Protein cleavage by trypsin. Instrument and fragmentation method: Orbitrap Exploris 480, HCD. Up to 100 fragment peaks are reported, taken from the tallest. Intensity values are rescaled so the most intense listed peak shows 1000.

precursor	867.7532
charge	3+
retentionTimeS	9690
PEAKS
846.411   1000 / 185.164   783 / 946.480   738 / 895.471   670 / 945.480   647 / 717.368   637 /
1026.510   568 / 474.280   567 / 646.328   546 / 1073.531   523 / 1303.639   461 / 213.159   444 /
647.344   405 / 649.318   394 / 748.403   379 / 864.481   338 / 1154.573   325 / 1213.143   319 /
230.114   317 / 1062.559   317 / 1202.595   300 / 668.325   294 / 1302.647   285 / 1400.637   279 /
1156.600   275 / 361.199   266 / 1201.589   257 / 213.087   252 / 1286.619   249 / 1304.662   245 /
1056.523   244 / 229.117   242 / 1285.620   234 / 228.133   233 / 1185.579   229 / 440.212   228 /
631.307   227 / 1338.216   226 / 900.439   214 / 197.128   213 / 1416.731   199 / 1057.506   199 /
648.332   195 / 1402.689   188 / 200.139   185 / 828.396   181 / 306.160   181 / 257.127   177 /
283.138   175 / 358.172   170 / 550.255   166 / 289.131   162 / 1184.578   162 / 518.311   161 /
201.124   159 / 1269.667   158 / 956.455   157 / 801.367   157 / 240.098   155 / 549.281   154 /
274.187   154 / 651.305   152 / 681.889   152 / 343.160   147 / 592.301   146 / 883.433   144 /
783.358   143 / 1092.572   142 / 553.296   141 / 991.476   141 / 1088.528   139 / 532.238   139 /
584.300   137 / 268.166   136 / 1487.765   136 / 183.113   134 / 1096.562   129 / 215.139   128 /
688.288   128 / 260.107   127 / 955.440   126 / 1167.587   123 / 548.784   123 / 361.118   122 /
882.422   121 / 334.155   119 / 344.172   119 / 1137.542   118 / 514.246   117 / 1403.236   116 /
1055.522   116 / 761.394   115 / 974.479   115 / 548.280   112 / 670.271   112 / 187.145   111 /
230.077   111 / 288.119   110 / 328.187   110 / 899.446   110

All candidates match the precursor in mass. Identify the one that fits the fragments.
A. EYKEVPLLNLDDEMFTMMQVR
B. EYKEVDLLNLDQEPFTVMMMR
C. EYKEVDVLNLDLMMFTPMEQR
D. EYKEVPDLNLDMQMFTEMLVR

Selected: D, EYKEVPDLNLDMQMFTEMLVR.

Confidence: 0.99
Annotation: [(274.19, "y2"), (518.31, "y4"), (647.34, "y5"), (748.40, "y6"), (895.47, "y7"), (1026.51, "y8"), (1154.57, "y9"), (1285.62, "y10"), (1400.64, "y11"), (550.26, "b4"), (649.32, "b5"), (974.48, "b8"), (1088.53, "b9"), (1137.54, "y9-NH3"), (532.24, "b4-H2O"), (631.31, "b5-H2O"), (1184.58, "b10-NH3"), (592.30, "b10-H2O(2+)"), (343.16, "DLN internal"), (440.21, "PDLN internal"), (553.30, "PDLNL internal"), (668.33, "PDLNLD internal"), (1185.58, "b10-NH3 M+1"), (1286.62, "y10 M+1")]